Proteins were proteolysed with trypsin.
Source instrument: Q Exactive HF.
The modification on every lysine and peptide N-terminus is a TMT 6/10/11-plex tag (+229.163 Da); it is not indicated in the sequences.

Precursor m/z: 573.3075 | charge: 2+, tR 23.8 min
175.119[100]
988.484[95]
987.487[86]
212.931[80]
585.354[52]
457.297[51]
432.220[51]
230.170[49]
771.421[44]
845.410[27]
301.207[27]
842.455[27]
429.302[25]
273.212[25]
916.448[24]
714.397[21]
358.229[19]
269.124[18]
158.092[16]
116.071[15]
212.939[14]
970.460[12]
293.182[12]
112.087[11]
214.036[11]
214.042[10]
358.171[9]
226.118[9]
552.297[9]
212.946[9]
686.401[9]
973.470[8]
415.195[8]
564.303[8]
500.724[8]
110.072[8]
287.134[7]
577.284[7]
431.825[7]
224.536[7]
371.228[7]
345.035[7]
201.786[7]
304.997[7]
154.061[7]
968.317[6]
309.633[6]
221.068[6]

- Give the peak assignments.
  y1 = 175.119, y4 = 432.220, y8 = 845.410, b1 = 301.207, b2 = 358.229, b3 = 457.297, b4 = 585.354, b5 = 714.397, b6 = 771.421, b7 = 842.455, y1-17 = 158.092, y2-17 = 287.134, y3-17 = 358.171, y4-17 = 415.195, a1 = 273.212, a3 = 429.302, a5 = 686.401, parent-18(2+) = 564.303, immonium R-17 = 112.087, cleaved tag = 230.170

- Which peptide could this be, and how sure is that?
  AGVQEGAER
Assignment confidence: almost certain, 99%